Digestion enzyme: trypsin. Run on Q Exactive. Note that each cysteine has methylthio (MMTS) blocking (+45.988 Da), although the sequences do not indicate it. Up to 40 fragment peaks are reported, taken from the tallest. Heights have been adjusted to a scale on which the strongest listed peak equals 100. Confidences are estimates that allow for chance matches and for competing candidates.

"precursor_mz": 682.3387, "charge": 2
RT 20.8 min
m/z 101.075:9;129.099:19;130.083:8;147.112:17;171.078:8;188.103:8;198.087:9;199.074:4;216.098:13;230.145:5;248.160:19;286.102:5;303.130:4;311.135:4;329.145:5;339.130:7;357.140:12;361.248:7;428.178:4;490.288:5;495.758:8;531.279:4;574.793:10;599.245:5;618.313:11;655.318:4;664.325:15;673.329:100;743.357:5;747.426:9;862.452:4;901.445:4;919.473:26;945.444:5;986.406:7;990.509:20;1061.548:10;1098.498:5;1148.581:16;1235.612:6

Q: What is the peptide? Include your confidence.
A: QSSAAGDKEELTK (secure)

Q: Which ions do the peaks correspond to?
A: y1+ 147.112; y2+ 248.160; y3+ 361.248; y4+ 490.288; y6+ 747.426; y7+ 862.452; y8+ 919.473; y9+ 990.509; y9++ 495.758; y10+ 1061.548; y10++ 531.279; y11+ 1148.581; y11++ 574.793; y12+ 1235.612; y12++ 618.313; b2+ 216.098; b3+ 303.130; b2-H2O+ 198.087; b2-NH3+ 199.074; b3-NH3+ 286.102; b4-NH3+ 357.140; b5-NH3+ 428.178; b7-H2O+ 599.245; b10-NH3+ 986.406; b11-H2O+ 1098.498; a2+ 188.103; parent-H2O++ 673.329

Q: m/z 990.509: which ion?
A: m/z 990.509 represents y9+, namely the last 9 residues (AGDKEELTK), charge 1+.

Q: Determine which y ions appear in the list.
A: y1, y2, y3, y4, y6, y7, y8, y9, y10, y11 and y12.